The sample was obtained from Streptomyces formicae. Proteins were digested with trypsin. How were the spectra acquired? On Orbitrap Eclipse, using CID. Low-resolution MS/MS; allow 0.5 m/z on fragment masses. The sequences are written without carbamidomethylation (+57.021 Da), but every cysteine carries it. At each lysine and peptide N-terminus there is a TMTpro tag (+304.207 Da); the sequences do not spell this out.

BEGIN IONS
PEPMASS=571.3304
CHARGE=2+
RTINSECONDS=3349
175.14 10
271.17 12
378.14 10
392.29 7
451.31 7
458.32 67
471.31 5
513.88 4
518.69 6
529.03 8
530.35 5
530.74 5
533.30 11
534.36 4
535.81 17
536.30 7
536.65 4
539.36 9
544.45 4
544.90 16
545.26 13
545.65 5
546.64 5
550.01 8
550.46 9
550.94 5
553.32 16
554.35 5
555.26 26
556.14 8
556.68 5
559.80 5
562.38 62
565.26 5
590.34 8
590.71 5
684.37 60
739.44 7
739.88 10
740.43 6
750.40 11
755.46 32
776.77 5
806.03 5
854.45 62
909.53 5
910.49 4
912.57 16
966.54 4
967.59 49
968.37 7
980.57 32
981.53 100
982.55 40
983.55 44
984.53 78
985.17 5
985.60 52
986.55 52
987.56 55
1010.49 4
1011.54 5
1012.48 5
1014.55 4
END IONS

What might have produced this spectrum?
SYEAVIR
Est. probability: 0.98

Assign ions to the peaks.
175.14 is y(1); 271.17 is y(2)-NH3; 392.29 is b(1); 458.32 is y(4); 555.26 is b(2); 556.14 is b(2) isotope; 562.38 is parent-H2O^2; 684.37 is b(3); 750.40 is y(6); 755.46 is b(4); 854.45 is b(5); 967.59 is b(6)